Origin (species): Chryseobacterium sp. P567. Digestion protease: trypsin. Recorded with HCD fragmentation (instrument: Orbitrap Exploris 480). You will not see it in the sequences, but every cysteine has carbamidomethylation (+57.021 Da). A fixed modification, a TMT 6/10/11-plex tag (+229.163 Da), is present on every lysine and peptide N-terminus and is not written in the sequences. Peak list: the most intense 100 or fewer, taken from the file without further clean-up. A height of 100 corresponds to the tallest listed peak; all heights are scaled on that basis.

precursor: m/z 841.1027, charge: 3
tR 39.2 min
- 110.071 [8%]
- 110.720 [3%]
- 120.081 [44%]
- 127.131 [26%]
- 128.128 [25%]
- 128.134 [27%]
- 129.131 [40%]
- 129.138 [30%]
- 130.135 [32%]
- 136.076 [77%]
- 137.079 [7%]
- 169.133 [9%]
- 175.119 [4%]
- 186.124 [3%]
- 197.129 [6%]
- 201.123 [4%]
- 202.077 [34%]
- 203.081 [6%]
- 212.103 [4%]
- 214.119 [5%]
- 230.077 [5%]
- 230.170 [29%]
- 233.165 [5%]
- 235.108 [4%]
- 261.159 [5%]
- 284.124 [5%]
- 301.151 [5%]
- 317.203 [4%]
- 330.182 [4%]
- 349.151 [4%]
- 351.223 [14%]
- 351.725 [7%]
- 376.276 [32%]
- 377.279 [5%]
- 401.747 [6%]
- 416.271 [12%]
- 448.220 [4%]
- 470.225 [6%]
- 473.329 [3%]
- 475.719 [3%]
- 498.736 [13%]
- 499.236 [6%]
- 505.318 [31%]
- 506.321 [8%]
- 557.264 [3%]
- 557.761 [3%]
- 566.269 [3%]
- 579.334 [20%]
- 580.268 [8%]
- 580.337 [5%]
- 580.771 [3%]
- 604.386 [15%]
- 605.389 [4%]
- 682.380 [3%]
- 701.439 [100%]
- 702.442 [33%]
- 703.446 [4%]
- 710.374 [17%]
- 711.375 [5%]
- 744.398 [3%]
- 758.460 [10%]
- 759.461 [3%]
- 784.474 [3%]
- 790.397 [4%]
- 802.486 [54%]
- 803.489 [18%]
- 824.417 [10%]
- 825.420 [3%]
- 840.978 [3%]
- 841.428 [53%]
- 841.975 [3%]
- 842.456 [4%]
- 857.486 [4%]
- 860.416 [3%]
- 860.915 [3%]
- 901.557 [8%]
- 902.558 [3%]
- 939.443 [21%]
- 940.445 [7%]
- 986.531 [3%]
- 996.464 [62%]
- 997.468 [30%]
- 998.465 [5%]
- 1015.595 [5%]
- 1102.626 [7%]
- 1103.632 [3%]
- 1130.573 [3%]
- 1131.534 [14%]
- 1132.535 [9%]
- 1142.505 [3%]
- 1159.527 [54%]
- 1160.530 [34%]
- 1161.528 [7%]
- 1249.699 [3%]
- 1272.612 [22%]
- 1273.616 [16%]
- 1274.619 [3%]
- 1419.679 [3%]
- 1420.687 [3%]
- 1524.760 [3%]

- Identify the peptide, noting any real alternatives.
  SVYMNN[Deamidated]GYLFSNVTPVEK, probability 99%

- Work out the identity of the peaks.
  120.081 F immonium | 127.131 tag reporter | 128.128 tag reporter | 128.134 tag reporter | 129.131 tag reporter | 129.138 tag reporter | 130.135 tag reporter | 136.076 Y immonium | 137.079 Y immonium iso1 | 169.133 internal-PV-CO | 186.124 internal-NV-CO | 197.129 internal-PV | 201.123 internal-VT | 214.119 internal-NV | 230.077 internal-NN[Deamidated] | 230.170 whole tag | 233.165 internal-LF-CO | 235.108 internal-FS | 261.159 internal-LF | 301.151 internal-SNV | 317.203 b1 | 349.151 internal-FSN | 351.223 y4^2 | 351.725 y4^2 iso1 | 376.276 y1 | 377.279 y1 iso1 | 401.747 y5^2 | 416.271 b2 | 448.220 internal-FSNV | 505.318 y2 | 506.321 y2 iso1 | 579.334 b3 | 580.337 b3 iso1 | 604.386 y3 | 605.389 y3 iso1 | 682.380 a4 | 701.439 y4 | 702.442 y4 iso1 | 703.446 y4 iso2 | 710.374 b4 | 711.375 b4 iso1 | 784.474 y5-H2O | 802.486 y5 | 803.489 y5 iso1 | 824.417 b5 | 825.420 b5 iso1 | 901.557 y6 | 902.558 y6 iso1 | 939.443 b6 | 940.445 b6 iso1 | 996.464 b7 | 997.468 b7 iso1 | 998.465 b7 iso2 | 1015.595 y7 | 1102.626 y8 | 1103.632 y8 iso1 | 1131.534 a8 | 1132.535 a8 iso1 | 1142.505 b8-NH3 | 1159.527 b8 | 1160.530 b8 iso1 | 1161.528 b8 iso2 | 1249.699 y9 | 1272.612 b9 | 1273.616 b9 iso1 | 1274.619 b9 iso2 | 1419.679 b10 | 1420.687 b10 iso1

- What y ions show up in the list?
  y1, y2, y3, y4, y5, y6, y7, y8 and y9.

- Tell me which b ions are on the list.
  b1, b2, b3, b4, b5, b6, b7, b8, b9 and b10.